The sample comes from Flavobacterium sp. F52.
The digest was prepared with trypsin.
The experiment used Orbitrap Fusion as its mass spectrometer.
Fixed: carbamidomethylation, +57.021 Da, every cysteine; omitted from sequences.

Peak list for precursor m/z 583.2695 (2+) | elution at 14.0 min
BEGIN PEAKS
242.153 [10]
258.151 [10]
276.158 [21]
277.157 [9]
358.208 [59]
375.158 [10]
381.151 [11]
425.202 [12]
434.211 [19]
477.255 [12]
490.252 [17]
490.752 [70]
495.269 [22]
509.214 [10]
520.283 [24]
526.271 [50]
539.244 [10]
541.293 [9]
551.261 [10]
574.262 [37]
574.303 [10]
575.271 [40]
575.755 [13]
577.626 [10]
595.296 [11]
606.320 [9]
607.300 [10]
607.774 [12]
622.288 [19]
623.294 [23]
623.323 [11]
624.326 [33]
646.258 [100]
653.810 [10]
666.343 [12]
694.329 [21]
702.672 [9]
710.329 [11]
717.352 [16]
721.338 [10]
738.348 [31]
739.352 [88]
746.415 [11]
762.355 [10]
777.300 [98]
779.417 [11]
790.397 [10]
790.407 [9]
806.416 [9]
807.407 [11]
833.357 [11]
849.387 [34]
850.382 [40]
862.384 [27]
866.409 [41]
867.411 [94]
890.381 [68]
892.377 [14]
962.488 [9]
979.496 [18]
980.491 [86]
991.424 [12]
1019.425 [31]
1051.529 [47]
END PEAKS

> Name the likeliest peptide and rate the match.
MRENDMLEK (95%)

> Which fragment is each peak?
y(2) at 276.16; y(4) at 520.28; prec-18^2 at 574.26; b(5) at 646.26; b(6) at 777.30; a(7) at 862.38; b(7) at 890.38; a(8) at 991.42; b(8) at 1019.43

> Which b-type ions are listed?
b5, b6, b7 and b8.

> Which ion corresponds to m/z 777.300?
The m/z 777.300 peak is b(6), meaning the first 6 residues (MRENDM), charge 1+.

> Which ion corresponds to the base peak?
The ion at m/z 646.258 is b(5), corresponding to the first 5 residues (MREND), charge 1+.